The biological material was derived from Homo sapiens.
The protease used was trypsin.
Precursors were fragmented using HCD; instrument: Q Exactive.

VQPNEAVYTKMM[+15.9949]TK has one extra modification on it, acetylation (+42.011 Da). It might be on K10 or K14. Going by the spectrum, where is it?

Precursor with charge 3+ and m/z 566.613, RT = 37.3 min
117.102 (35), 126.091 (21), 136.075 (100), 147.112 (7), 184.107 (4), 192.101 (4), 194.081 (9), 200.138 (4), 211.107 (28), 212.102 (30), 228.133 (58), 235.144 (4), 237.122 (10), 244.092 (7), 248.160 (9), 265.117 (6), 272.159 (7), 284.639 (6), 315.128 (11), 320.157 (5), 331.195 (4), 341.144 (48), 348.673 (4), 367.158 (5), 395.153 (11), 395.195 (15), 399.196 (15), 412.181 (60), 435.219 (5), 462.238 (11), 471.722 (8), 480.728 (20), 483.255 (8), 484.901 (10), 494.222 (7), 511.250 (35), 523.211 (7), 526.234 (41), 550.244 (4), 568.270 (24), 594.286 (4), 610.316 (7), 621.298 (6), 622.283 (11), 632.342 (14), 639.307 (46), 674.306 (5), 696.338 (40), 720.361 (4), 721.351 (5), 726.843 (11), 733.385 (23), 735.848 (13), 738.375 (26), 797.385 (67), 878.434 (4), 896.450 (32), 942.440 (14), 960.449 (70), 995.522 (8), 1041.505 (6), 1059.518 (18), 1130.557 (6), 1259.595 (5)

Looking at y2 at 248.160, y3 at 395.195 and y4 at 526.234, the match is with K10, not with K14. VQPNEAVYTK[+42.0106]MM[+15.9949]TK, with K10 as the site.

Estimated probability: 90%
Marked peaks:
  126.091 imm(K(ac)-NH3)
  136.075 imm(Y)
  147.112 y1
  184.107 int(PN-CO)
  200.138 a2
  211.107 b2-NH3
  212.102 int(PN)
  228.133 b2
  237.122 int(YT-CO)
  244.092 int(NE)
  248.160 y2
  265.117 int(YT)
  272.159 int(TK[+42.0106])
  315.128 int(NEA)
  331.195 y3-CH4SO
  341.144 int(PNE)
  348.673 y5++
  395.195 y3
  399.196 y6++
  412.181 int(PNEA)
  435.219 int(YTK[+42.0106])
  462.238 y4-CH4SO
  471.722 y7-H2O++
  480.728 y7++
  511.250 int(PNEAV)
  526.234 y4
  568.270 b5
  621.298 b6-H2O
  622.283 b6-NH3
  632.342 y5-CH4SO
  639.307 b6
  696.338 y5
  720.361 b7-H2O
  721.351 b7-NH3
  726.843 y12-H2O++
  733.385 y6-CH4SO
  735.848 y12++
  738.375 b7
  797.385 y6
  896.450 y7-CH4SO
  942.440 y7-H2O
  960.449 y7
  995.522 y8-CH4SO
  1041.505 y8-H2O
  1059.518 y8
  1130.557 y9
  1259.595 y10